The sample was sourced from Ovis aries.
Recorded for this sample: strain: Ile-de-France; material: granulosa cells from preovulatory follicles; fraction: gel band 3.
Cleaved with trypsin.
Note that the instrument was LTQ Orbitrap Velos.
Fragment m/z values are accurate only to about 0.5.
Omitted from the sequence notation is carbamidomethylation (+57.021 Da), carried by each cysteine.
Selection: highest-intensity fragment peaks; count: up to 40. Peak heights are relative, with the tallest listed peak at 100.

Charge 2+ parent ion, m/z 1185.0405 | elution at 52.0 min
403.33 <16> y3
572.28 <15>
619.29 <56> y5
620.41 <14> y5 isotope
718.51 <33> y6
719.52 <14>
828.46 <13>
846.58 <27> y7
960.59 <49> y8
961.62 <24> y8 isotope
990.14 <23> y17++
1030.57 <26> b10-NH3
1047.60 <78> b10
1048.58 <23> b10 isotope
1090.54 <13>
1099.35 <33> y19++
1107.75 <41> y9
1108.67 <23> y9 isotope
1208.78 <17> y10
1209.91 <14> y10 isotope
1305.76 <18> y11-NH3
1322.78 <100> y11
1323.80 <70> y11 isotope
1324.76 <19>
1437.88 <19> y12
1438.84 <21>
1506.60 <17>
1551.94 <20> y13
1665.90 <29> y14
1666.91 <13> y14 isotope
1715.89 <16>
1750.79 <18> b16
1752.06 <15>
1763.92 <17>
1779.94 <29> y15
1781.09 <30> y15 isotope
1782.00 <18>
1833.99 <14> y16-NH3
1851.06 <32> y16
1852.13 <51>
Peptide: GDFAKANNNDNTFNQVSEDLR
Match confidence: firm, 99%
Other possibilities: none found
Elemental formula: C98H149N31O38; Stretches of unproven order: G1-D2, F3-A4, S17-E18, D19-R21